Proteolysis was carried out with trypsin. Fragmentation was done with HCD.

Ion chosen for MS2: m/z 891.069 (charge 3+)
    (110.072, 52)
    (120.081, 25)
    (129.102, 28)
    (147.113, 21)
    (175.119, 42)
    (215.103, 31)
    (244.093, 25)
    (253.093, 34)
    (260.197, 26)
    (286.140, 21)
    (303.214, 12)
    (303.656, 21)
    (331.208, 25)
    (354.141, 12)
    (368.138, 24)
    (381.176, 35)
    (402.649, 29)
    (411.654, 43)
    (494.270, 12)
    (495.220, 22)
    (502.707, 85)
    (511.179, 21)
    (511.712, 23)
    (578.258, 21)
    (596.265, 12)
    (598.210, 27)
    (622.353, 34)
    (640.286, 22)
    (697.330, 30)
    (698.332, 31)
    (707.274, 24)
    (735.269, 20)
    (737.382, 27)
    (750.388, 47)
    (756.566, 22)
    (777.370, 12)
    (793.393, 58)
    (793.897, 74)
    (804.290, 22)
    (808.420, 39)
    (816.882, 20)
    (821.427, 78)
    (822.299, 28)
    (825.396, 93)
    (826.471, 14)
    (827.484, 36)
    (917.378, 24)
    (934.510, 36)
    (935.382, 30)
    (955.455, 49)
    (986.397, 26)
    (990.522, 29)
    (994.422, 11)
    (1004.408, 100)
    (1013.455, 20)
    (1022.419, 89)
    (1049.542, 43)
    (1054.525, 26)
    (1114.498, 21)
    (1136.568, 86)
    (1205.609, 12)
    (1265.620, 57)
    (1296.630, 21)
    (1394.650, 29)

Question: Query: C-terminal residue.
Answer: It is lysine (K).

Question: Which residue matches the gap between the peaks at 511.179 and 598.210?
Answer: Observed difference: 87.031. Matching residue: serine (S). Residue mass: 87.032.

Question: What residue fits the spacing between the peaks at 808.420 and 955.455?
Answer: Gap of 147.035 observed, consistent with residue mass 147.035 for methionine (M) with oxidation.

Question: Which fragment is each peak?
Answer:
147.113  y1 +K
260.197  y2 +I
622.353  y5 +SFQ
737.382  y6 +D
808.420  y7 +A
955.455  y8 +M(+15.99)
1054.525  y9 +V
825.396  y15^2+
253.093  b2 +HD
511.179  b4 +EE
598.210  b5 +S
735.269  b6 +H
368.138  b6^2+
822.299  b7 +S
411.654  b7^2+
935.382  b8 +L
1022.419  b9 +S
511.712  b9^2+
129.102  y1-18
990.522  y9-64
1205.609  y11-64
793.393  y15-64^2+
816.882  y15-17^2+
804.290  b7-18
402.649  b7-18^2+
917.378  b8-18
1004.408  b9-18
502.707  b9-18^2+
354.141  a3
707.274  a6
994.422  a9
244.093  internal EN
381.176  internal PPGE
495.220  internal PPGEN
596.265  internal PPGENT
110.072  imm(H)
120.081  imm(F)
793.897  y15-64^2+ isotope

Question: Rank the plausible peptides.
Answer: HDEESHSLSPPGENTVM(+15.99)ADSFQIK (99%)

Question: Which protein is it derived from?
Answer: Calmin (CLMN, Q96JQ2, Homo sapiens), residues 518 to 541.

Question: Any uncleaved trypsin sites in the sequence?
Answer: Count: 0.

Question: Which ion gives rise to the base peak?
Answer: The peak at m/z 1004.408 is assigned to b9-18, which represents the first 9 residues (HDEESHSLS), charge 1+ after loss of water.